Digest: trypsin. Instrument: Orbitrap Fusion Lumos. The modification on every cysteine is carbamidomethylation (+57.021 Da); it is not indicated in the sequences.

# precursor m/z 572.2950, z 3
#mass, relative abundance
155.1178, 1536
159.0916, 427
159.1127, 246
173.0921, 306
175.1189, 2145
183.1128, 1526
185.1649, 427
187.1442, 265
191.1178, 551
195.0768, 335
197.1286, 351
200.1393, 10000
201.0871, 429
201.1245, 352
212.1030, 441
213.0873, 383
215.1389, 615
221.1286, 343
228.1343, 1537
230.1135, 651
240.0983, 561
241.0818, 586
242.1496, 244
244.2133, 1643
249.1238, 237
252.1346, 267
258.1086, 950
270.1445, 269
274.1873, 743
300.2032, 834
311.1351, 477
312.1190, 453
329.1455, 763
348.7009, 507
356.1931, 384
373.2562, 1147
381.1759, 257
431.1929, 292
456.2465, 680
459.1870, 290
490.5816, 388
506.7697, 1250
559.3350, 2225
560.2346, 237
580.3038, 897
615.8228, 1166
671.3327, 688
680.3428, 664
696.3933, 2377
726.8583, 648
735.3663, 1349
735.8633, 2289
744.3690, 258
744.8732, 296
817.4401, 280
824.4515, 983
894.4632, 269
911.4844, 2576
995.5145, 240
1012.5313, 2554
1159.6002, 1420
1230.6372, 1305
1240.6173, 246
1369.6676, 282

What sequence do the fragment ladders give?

The precursor m/z of 572.2950 at charge 3+ translates to a neutral mass of 1713.863 Da.

y ions read from the C-terminal end; the starting point is water plus a proton (19.018):
y1 175.1189: +156.1011 = R
y2 274.1873: +99.0684 = V
y3 373.2562: +99.0689 = V
y4 559.3350: +186.0788 = W
y5 696.3933: +137.0583 = H
y6 824.4515: +128.0582 = Q
y7 911.4844: +87.0329 = S
y8 1012.5313: +101.0469 = T
y9 1159.6002: +147.0689 = F
y10 1230.6372: +71.0370 = A
Final y -> MH+: 484.23 = a gap of unknown composition

b ions read from the N-terminal end; the starting point is a proton (1.007):
b2 228.1343: +227.1270 = perhaps A + R, or L/I + N, or Q + V (order unknown)
b3 356.1931: +128.0588 = Q

From b 356.1931, y 1230.6372 and the neutral mass: 129.05 = E

These singly charged ions give only part of the sequence: [227.1270]QEAFTSQHWVVR.

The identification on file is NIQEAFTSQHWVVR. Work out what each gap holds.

- NI: calculated 227.127, observed 227.1270
Total: 1713.859 Da calculated, 1713.863 Da from the precursor.

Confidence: confident, 99%
What each peak is: 159.0916 (Imm-W); 173.0921 (int(EA-CO)); 175.1189 (y1); 200.1393 (a2); 201.0871 (int(EA)); 221.1286 (int(FT-CO)); 228.1343 (b2); 230.1135 (int(QE-CO)); 240.0983 (int(QE-H2O)); 242.1496 (int(IQ)); 249.1238 (int(FT)); 258.1086 (int(QE)); 274.1873 (y2); 311.1351 (int(QEA-H2O)); 329.1455 (int(QEA)); 348.7009 (y5^2); 356.1931 (b3); 373.2562 (y3); 456.2465 (y7^2); 506.7697 (y8^2); 559.3350 (y4); 580.3038 (y9^2); 615.8228 (y10^2); 671.3327 (y11-H2O^2); 680.3428 (y11^2); 696.3933 (y5); 735.3663 (y12-H2O^2); 735.8633 (y12-NH3^2); 744.3690 (y12^2); 744.8732 (y12^2 13C); 824.4515 (y6); 894.4632 (y7-NH3); 911.4844 (y7); 995.5145 (y8-NH3); 1012.5313 (y8); 1159.6002 (y9); 1230.6372 (y10)